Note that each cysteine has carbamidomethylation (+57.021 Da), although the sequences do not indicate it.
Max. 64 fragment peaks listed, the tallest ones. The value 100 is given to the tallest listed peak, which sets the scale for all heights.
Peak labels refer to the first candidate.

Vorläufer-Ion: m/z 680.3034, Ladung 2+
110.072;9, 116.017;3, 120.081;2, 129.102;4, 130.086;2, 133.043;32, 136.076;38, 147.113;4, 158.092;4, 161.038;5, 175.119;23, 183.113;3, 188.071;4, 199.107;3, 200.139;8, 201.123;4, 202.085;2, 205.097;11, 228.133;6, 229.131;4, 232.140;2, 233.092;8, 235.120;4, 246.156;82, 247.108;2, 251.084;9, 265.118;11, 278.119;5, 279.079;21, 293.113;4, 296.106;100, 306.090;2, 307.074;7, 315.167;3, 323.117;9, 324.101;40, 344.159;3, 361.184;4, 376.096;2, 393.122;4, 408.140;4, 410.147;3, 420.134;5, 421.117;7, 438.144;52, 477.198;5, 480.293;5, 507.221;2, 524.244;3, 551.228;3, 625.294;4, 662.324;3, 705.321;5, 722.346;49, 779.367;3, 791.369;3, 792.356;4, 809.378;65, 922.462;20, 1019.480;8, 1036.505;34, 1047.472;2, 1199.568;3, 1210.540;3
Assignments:
| m/z | ion |
|---|---|
| 175.12 | y1 |
| 246.16 | y2 |
| 361.18 | y3 |
| 524.24 | y4 |
| 625.29 | y5 |
| 722.35 | y6 |
| 809.38 | y7 |
| 922.46 | y8 |
| 1036.51 | y9 |
| 1199.57 | y10 |
| 324.10 | b2 |
| 438.14 | b3 |
| 551.23 | b4 |
| 158.09 | y1-NH3 |
| 229.13 | y2-NH3 |
| 344.16 | y3-NH3 |
| 507.22 | y4-NH3 |
| 705.32 | y6-NH3 |
| 791.37 | y7-H2O |
| 792.36 | y7-NH3 |
| 1019.48 | y9-NH3 |
| 306.09 | b2-H2O |
| 420.13 | b3-H2O |
| 421.12 | b3-NH3 |
| 133.04 | a1 |
| 296.11 | a2 |
| 410.15 | a3 |
| 183.11 | internal-IS-H2O |
| 199.11 | internal-PT |
| 200.14 | internal-NI-CO |
| 201.12 | internal-IS |
| 228.13 | internal-NI |
| 247.11 | internal-TY-H2O |
| 265.12 | internal-TY |
| 315.17 | internal-NIS |
| 477.20 | internal-PTYD |
| 136.08 | imm Y |
Peptide call: CYNISPTYDAR (prob. 99%)
Theoretical neutral mass: 1358.5925 Da; Error: -0.2 ppm; Explained intensity: 82%; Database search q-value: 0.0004; Residues the ladder does not order: none

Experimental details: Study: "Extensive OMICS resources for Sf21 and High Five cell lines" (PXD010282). The study covers Spodoptera frugiperda and Trichoplusia ni. Recorded for this sample: strain: Sf21; material: cells; extract: tryptic peptides, high pH reversed-phase prefractionated; method: MaxQuant Andromeda peak list, HCD FTMS. Proteins were cut into peptides with trypsin. Processing: isotope clusters collapsed and converted to charge 1; other peaks left as measured.